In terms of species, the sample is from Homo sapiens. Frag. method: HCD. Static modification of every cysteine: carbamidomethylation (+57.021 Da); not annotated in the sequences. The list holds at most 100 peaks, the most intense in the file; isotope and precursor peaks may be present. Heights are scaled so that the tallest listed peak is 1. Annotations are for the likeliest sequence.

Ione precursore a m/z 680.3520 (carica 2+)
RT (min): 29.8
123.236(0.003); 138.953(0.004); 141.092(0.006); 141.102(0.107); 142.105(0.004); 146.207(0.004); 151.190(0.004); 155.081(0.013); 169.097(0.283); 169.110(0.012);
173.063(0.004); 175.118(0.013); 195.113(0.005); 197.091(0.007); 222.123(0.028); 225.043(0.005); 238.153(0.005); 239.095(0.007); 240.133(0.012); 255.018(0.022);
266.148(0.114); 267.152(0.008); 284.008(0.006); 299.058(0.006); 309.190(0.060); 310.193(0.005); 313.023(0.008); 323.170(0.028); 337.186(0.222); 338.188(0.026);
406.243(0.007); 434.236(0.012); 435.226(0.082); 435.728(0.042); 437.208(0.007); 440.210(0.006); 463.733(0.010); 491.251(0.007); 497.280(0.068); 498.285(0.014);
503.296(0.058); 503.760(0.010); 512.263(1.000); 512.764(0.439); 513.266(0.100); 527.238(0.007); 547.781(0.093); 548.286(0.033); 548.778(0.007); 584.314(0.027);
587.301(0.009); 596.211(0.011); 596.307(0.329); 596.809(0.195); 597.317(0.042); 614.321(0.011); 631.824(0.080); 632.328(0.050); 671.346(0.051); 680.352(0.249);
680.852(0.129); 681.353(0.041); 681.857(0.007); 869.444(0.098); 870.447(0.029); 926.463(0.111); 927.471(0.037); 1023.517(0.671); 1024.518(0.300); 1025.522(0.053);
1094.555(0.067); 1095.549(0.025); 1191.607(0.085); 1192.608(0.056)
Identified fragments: y1 = 175.118; y5 = 497.280; y6 = 584.314; y7 = 671.346; y9 = 869.444; y9²⁺ = 435.226; y10 = 926.463; y10²⁺ = 463.733; y11 = 1023.517; y11²⁺ = 512.263; y12 = 1094.555; y12²⁺ = 547.781; y13 = 1191.607; y13²⁺ = 596.307; y14²⁺ = 631.824; b2 = 169.097; b3 = 266.148; b4 = 337.186; b5 = 434.236; y13-H2O²⁺ = 587.301; a2 = 141.102; a3 = 238.153; a4 = 309.190; a5 = 406.243; p²⁺ = 680.352; internal PG = 155.081; internal APA = 240.133; internal PAPG = 323.170; internal PGPTS = 440.210; a2 iso1 = 142.105; b3 iso1 = 267.152; a4 iso1 = 310.193; b4 iso1 = 338.188; y9²⁺ iso1 = 435.728; y5 iso1 = 498.285; y11²⁺ iso1 = 512.764; y11²⁺ iso2 = 513.266; y12²⁺ iso1 = 548.286; y13²⁺ iso1 = 596.809; y14²⁺ iso1 = 632.328; p²⁺ iso1 = 680.852; p²⁺ iso2 = 681.353; p²⁺ iso3 = 681.857; y9 iso1 = 870.447; y10 iso1 = 927.471; y11 iso1 = 1024.518; y11 iso2 = 1025.522; y13 iso1 = 1192.608
Sequence: PAPAPGPTSSPGPAR (almost certain)
Molecular formula: C59H94N18O19
Calculated mass: 1358.6943 Da
Mass error: -3.5 ppm
Source protein: Tetratricopeptide repeat protein 9B (TTC9B, Q8N6N2)
Observed mass: 1358.689 Da